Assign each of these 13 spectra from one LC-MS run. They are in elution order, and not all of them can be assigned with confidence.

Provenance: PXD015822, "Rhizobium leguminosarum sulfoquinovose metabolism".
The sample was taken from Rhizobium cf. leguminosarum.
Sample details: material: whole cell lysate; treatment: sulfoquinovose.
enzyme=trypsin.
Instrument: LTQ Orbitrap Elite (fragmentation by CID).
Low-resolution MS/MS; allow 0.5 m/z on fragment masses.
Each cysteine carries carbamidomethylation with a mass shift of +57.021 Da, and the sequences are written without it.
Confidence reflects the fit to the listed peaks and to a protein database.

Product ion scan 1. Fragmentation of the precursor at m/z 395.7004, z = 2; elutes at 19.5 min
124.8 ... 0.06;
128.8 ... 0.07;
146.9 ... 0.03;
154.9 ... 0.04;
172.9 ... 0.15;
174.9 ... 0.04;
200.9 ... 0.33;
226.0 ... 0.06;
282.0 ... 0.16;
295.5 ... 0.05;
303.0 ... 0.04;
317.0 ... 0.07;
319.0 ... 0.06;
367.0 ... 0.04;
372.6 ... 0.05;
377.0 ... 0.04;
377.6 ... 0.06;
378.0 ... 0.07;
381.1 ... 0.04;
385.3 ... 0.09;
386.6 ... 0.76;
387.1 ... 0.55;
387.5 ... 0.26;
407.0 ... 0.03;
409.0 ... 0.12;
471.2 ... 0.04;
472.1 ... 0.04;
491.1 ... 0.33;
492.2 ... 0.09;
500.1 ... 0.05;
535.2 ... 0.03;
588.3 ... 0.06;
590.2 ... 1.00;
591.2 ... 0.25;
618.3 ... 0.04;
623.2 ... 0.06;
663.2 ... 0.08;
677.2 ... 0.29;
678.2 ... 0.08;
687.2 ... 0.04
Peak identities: 146.9 = y1, 172.9 = a2, 200.9 = b2, 282.0 = b3-18, 295.5 = y6^2+, 319.0 = y3, 386.6 = prec-18^2+, 491.1 = y5, 492.2 = y5 13C, 590.2 = y6, 591.2 = y6 13C, 677.2 = y7, 678.2 = y7 13C
Likeliest peptide: LSVGDGDK, probability 75% or anything else, probability 25%

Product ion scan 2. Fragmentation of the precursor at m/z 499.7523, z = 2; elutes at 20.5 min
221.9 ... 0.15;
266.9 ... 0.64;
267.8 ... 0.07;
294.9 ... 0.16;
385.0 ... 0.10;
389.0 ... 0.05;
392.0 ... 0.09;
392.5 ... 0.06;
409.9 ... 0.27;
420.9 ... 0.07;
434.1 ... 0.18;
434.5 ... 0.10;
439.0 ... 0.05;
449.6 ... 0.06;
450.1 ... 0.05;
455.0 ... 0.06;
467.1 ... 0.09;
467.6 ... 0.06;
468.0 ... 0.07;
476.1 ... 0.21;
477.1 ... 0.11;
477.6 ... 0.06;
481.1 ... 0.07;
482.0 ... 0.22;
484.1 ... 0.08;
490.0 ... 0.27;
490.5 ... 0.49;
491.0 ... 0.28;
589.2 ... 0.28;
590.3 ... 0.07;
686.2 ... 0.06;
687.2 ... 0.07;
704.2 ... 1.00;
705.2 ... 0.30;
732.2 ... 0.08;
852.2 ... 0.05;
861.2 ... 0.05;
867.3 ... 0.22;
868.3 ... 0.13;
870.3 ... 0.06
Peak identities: 266.9 = a2, 294.9 = b2, 389.0 = y3, 392.0 = b3-18, 409.9 = b3, 434.1 = y7^2+, 476.1 = y4, 490.5 = prec-18^2+, 589.2 = y5, 590.3 = y5 13C, 686.2 = y6-18, 687.2 = y6-17, 704.2 = y6, 705.2 = y6 13C, 852.2 = b7, 867.3 = y7, 868.3 = y7 13C
Likeliest peptide: MYDLSNKK, probability 95%
Modified residues: none
Calculated monoisotopic mass: 997.4903 Da
Cleavages seen: 6 of 7
Order not fixed by the main ion series: N6-K7

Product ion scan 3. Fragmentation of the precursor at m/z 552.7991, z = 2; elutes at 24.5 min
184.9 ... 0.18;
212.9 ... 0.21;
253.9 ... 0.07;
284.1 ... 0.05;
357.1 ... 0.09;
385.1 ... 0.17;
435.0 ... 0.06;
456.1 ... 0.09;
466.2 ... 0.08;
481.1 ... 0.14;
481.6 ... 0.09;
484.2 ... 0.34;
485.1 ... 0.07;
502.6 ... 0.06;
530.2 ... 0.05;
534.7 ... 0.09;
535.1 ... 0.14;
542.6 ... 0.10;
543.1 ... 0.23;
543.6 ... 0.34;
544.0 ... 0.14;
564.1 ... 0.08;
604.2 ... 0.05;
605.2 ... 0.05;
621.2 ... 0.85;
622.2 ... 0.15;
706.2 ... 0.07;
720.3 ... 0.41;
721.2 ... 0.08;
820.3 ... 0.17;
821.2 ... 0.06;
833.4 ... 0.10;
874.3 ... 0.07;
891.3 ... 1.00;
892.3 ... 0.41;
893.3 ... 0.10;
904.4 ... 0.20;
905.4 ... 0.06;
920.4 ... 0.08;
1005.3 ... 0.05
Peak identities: 253.9 = b3-18, 357.1 = a4, 385.1 = b4, 435.0 = y5, 466.2 = b5-18, 484.2 = b5, 485.1 = b5 13C, 543.6 = prec-18^2+, 564.1 = y6, 604.2 = y7-17, 621.2 = y7, 622.2 = y7 13C, 720.3 = y8, 721.2 = y8 13C, 833.4 = y9, 904.4 = y10, 905.4 = y10 13C, 1005.3 = y11
Likeliest peptide: VTALVGESGSGK, probability 95%
Modified residues: none
Calculated monoisotopic mass: 1103.5823 Da
Cleavages seen: 7 of 11
Order not fixed by the main ion series: S8-K12

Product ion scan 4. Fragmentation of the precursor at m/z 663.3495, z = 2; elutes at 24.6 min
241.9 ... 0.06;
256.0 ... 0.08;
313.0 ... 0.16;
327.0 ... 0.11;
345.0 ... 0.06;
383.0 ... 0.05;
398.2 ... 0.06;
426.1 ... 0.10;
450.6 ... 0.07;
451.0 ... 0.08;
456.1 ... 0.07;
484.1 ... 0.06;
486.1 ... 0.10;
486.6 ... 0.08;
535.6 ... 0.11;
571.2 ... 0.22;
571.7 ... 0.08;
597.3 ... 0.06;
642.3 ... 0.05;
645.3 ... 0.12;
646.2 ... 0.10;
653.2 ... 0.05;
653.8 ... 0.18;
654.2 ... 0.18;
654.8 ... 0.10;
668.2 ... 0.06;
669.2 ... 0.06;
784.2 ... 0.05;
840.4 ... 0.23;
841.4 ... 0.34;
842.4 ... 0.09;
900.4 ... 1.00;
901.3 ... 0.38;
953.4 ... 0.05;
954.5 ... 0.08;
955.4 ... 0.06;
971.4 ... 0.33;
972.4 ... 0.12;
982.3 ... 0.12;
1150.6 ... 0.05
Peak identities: 256.0 = b3, 327.0 = a4, 398.2 = a5, 426.1 = b5, 451.0 = y7^2+, 535.6 = y9^2+, 571.2 = y10^2+, 654.2 = prec-18^2+, 900.4 = y7, 901.3 = y7 13C, 953.4 = y8-18, 954.5 = y8-17, 955.4 = y8-17 13C, 971.4 = y8, 972.4 = y8 13C
Likeliest peptide: IAAVAPAEQHYR, probability 60% or anything else, probability 40%

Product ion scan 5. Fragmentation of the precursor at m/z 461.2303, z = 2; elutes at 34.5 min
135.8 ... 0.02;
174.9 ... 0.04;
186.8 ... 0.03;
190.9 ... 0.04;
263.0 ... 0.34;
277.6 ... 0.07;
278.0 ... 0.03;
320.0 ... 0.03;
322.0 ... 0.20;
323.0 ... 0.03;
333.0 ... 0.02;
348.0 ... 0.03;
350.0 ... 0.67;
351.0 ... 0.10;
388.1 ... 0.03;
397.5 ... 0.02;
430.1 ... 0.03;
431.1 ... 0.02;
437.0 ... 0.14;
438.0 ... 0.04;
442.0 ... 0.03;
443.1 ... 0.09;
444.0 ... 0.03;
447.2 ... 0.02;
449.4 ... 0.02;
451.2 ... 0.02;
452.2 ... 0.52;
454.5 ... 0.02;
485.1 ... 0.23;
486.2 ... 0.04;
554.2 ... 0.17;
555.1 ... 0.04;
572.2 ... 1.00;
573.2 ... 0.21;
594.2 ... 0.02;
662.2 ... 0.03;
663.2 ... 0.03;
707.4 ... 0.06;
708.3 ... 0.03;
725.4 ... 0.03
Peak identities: 174.9 = y1, 322.0 = a2, 350.0 = b2, 351.0 = b2 13C, 388.1 = y3, 437.0 = b3, 438.0 = b3 13C, 452.2 = prec-18^2+, 485.1 = y4, 486.2 = y4 13C, 554.2 = y5-18, 572.2 = y5, 573.2 = y5 13C
Likeliest peptide: YWSPVNR, probability 35% or anything else, probability 65%

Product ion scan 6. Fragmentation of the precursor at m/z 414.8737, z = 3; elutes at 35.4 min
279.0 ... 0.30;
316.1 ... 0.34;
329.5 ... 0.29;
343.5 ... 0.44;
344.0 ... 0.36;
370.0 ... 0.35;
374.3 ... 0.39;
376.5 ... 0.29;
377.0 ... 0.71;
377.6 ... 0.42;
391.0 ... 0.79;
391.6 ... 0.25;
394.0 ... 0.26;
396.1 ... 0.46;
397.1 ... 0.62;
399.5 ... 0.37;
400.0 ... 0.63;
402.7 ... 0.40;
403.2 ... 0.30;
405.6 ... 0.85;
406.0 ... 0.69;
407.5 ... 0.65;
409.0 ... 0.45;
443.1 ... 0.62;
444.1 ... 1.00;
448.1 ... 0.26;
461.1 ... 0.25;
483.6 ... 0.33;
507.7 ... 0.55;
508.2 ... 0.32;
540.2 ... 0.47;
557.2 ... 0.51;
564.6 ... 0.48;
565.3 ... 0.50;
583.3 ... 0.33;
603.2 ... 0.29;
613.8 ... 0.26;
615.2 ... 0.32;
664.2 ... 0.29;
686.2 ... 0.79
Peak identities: no assignments
Likeliest peptide: no reliable match

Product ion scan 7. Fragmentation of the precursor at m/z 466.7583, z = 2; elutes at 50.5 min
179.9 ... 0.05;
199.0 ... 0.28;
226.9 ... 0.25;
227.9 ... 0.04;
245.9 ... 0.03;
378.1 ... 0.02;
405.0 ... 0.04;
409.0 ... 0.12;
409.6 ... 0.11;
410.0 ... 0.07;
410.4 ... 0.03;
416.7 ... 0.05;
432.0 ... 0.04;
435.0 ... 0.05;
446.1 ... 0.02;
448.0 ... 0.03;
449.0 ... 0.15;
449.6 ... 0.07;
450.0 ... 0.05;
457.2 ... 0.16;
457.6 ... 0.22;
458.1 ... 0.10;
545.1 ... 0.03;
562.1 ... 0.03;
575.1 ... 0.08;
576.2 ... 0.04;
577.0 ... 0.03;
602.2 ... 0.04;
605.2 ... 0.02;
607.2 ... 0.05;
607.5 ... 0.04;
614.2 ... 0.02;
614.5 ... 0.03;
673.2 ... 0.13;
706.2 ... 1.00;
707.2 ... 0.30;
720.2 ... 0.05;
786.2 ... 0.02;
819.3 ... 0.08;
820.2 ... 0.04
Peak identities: 199.0 = a2, 226.9 = b2, 446.1 = y4, 457.6 = prec-18^2+, 575.1 = y5, 576.2 = y5 13C, 602.2 = b5, 673.2 = b6, 706.2 = y6, 707.2 = y6 13C, 786.2 = b7, 819.3 = y7, 820.2 = y7 13C
Likeliest peptide: ILMEDALK, probability 98%
Modified residues: none
Calculated monoisotopic mass: 931.5049 Da
Cleavages seen: 7 of 7
Order not fixed by the main ion series: none

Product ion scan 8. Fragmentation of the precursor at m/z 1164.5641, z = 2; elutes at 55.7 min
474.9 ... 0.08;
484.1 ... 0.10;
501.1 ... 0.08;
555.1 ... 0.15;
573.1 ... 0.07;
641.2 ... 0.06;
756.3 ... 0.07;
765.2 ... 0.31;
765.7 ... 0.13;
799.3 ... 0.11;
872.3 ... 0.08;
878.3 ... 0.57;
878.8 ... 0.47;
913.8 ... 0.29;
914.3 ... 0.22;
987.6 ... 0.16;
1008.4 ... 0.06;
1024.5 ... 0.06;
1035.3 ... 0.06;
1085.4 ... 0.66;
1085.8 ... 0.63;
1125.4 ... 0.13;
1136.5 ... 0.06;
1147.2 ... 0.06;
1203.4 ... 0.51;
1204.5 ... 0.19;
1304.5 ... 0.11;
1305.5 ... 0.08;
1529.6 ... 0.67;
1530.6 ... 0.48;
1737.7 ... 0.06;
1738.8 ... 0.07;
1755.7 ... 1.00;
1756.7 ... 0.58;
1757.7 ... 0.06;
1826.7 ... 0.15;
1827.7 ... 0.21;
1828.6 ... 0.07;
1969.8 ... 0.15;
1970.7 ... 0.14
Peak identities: no assignments
Likeliest peptide: no reliable match

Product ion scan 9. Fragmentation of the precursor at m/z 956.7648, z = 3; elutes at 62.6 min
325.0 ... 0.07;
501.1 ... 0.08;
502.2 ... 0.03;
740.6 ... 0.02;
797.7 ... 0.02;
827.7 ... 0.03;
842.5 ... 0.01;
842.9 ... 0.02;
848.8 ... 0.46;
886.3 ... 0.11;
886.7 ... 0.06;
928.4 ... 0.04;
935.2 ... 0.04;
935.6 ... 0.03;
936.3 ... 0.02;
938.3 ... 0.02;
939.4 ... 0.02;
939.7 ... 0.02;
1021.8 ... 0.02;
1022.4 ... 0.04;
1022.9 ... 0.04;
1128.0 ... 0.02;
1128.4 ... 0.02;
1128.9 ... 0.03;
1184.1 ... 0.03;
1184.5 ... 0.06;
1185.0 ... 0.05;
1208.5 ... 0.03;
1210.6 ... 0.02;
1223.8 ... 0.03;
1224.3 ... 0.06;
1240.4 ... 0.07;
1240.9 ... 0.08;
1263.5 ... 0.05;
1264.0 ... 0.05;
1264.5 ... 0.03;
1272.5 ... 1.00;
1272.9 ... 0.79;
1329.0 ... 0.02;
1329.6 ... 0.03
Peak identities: no assignments
Likeliest peptide: unknown

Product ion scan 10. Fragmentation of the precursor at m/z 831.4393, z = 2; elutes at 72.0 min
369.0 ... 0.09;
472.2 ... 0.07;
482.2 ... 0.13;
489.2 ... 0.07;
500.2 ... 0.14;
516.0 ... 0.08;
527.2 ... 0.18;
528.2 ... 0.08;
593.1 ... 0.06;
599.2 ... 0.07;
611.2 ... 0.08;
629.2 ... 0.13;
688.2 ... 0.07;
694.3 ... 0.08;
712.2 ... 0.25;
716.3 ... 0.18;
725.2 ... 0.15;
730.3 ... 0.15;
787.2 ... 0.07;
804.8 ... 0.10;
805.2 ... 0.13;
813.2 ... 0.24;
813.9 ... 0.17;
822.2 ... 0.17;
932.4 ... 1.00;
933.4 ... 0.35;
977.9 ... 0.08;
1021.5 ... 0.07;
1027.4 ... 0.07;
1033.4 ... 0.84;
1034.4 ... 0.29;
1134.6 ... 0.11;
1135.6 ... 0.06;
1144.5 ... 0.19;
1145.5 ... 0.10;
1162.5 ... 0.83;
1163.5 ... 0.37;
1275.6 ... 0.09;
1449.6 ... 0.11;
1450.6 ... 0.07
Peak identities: no assignments
Likeliest peptide: not identified

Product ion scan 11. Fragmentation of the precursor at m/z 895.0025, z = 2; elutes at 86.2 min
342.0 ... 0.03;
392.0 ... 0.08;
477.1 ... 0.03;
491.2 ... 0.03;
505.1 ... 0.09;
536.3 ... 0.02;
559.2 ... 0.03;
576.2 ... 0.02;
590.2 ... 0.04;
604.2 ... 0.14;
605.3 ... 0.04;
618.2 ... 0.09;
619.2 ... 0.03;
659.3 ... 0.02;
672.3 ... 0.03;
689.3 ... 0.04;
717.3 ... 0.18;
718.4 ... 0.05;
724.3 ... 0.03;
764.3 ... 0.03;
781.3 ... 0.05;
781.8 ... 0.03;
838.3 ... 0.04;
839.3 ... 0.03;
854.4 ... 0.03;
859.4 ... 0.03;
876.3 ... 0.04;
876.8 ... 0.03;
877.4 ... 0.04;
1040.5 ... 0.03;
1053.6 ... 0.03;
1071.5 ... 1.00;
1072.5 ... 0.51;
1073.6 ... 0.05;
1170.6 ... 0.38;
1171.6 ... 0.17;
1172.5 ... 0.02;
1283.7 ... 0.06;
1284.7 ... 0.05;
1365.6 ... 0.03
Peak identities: no assignments
Likeliest peptide: no confident match

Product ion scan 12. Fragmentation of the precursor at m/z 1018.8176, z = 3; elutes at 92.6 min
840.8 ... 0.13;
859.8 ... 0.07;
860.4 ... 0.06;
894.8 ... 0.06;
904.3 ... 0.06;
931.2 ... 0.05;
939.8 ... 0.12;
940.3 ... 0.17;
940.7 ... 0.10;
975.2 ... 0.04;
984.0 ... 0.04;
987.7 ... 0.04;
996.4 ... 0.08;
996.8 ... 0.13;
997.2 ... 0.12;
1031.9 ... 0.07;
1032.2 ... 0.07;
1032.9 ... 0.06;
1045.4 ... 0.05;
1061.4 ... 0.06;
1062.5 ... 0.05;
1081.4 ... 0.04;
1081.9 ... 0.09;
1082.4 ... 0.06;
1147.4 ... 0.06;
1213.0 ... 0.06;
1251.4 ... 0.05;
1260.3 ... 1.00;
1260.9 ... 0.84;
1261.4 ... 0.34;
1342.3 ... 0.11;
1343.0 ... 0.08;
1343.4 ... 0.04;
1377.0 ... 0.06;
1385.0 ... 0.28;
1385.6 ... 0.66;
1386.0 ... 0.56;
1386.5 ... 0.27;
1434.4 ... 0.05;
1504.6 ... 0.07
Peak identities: no assignments
Likeliest peptide: none found

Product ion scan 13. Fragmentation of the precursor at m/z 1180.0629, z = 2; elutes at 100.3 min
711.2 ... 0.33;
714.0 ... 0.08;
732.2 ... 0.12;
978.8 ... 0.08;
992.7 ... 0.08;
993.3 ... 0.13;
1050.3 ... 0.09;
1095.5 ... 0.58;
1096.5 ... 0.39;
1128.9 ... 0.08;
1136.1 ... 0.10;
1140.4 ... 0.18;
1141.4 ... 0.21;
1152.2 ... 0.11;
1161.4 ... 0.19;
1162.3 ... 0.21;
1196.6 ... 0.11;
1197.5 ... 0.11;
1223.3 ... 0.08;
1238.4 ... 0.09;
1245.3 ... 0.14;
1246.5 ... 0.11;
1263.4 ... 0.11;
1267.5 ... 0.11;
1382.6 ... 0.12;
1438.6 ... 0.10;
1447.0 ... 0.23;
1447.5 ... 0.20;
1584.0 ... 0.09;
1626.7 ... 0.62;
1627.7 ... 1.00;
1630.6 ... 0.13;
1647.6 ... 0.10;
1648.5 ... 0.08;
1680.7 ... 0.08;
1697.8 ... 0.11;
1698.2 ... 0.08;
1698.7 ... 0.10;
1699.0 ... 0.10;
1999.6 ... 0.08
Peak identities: no assignments
Likeliest peptide: not identified